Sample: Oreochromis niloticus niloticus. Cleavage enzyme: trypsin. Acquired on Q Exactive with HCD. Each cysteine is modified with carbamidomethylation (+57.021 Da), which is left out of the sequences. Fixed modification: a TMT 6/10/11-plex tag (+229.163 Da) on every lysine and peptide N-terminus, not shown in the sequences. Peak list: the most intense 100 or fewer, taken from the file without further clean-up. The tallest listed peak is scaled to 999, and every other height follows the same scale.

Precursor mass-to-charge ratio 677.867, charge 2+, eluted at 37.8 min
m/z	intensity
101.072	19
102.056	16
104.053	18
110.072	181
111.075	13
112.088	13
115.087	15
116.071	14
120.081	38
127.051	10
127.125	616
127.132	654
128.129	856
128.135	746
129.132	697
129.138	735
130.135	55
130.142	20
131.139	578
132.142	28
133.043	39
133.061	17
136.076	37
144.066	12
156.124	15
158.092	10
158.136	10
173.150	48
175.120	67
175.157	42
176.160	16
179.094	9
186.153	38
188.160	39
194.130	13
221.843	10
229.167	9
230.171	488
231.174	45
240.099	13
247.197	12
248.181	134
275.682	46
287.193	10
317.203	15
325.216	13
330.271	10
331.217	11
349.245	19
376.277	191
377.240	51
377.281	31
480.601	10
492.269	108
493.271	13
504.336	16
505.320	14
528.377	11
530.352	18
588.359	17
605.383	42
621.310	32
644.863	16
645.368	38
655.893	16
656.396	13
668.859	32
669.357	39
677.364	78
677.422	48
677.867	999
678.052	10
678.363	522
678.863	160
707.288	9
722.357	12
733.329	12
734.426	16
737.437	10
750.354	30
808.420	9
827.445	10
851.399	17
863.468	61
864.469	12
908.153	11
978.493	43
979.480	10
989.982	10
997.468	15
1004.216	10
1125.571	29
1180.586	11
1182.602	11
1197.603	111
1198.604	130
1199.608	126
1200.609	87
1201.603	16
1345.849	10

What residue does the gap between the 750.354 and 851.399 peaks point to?
The observed gap, 101.045, agrees with the residue mass of threonine (T), 101.048.

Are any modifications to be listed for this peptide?
The answer is no.

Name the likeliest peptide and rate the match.
FDEETQK - confident, 99%

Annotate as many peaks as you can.
376.277 [y1], 504.336 [y2], 605.383 [y3], 734.426 [y4], 863.468 [y5], 978.493 [y6], 377.240 [b1], 492.269 [b2], 621.310 [b3], 750.354 [b4], 851.399 [b5], 588.359 [y3-NH3], 349.245 [a1], 722.357 [a4], 668.859 [p-H2O^2+], 669.357 [p-NH3^2+], 677.867 [p^2+], 101.072 [immonium Q], 102.056 [immonium E], 120.081 [immonium F], 230.171 [cleaved tag], 127.125 [reporter], 127.132 [reporter], 128.129 [reporter], 128.135 [reporter], 129.132 [reporter], 129.138 [reporter], 130.135 [reporter], 130.142 [reporter], 131.139 [reporter], 132.142 [reporter isotope], 231.174 [cleaved tag isotope], 377.281 [y1 isotope], 493.271 [b2 isotope], 864.469 [y5 isotope]